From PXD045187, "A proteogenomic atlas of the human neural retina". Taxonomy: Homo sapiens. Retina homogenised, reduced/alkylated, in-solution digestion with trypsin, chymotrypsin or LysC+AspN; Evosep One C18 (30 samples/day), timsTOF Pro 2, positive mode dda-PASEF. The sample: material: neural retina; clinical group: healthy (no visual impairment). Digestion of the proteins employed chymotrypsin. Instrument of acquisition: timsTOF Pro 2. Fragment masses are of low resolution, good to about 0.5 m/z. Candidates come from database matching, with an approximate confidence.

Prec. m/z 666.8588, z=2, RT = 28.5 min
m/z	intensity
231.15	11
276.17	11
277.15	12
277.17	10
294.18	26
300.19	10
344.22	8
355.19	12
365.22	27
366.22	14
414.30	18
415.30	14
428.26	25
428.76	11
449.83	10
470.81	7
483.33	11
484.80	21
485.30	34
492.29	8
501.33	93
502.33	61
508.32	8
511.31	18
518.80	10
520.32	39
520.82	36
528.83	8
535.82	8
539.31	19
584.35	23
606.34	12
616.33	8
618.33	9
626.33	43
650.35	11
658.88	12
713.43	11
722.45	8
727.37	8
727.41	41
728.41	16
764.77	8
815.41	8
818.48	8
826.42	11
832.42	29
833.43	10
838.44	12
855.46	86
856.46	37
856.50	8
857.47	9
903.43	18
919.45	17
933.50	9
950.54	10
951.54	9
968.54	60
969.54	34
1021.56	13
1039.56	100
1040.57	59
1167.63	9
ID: KTLASPEQLAQF
Conf.: 99%
Molecular formula: C60H97N15O19; Calculated monoisotopic mass: 1331.7085 Da; Precursor error: -4.1 ppm; Share of listed intensity explained: 58%; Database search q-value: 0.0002; Organism: Homo sapiens; Precursor neutral mass: 1331.703 Da; Order not shown by the fragments: K1-A4, P6-E7
Identified fragments: 1039.56 b10+ | 501.33 b5+ | 855.46 b8+ | 968.54 b9+ | 1040.57 b10+ isotope | 727.41 b7+ | 520.32 b10++ | 856.46 b8+ isotope | 969.54 b9+ isotope | 832.42 y7+ | 365.22 y3+ | 294.18 y2+ | 414.30 b4+ | 919.45 y8+ | 728.41 b7+ isotope | 1021.56 b10-H2O+ | 838.44 b8-NH3+ | 277.15 y2-NH3+ | 606.34 y5+ | 483.33 b5-H2O+ | 276.17 y2-H2O+ | 950.54 b9-H2O+ | 833.43 y7+ isotope | 1167.63 b11+ | 815.41 y7-NH3+